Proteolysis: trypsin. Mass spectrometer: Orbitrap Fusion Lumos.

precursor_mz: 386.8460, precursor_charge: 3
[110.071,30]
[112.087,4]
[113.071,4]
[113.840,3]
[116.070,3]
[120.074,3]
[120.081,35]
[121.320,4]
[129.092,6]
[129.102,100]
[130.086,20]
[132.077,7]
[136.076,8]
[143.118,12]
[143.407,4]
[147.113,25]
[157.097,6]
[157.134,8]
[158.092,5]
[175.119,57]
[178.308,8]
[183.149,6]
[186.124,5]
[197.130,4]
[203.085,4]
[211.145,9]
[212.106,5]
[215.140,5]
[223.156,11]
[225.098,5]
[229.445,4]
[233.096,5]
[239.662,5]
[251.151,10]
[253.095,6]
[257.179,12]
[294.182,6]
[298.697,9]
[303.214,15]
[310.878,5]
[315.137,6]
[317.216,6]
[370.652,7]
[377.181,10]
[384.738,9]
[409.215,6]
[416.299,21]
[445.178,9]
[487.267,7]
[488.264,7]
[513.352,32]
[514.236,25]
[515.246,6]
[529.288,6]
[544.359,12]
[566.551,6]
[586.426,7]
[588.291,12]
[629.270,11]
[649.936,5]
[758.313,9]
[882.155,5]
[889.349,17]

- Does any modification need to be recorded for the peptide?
  Yes, this peptide has deamidation on N9.

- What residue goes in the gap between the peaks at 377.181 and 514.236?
  They sit 137.055 apart, and that matches histidine (H) (residue mass 137.059).

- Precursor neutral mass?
  The m/z less the proton mass (1.00728), all multiplied by 3, is 1157.516 Da.

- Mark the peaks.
  110.071 -> imm(H) | 112.087 -> imm(R-NH3) | 143.118 -> a2 | 158.092 -> y1-NH3 | 175.119 -> y1 | 315.137 -> y5 2+ | 370.652 -> y6-H2O 2+ | 377.181 -> y3 | 445.178 -> y7 2+ | 514.236 -> y4 | 629.270 -> y5 | 758.313 -> y6 | 889.349 -> y7

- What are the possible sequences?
  LGVMEDHSN[Deamidated]R
P(correct): 98%
Not ruled out: none in contention

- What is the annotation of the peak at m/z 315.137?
  m/z 315.137 corresponds to y5 2+, i.e. the last 5 residues (DHSNR), charge 2+.

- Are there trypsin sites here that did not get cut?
  None present.

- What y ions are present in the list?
  y1, y3, y4, y5, y6 and y7.

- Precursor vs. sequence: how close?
  Since the calculated m/z is 386.8451, the error works out to +2.3 ppm.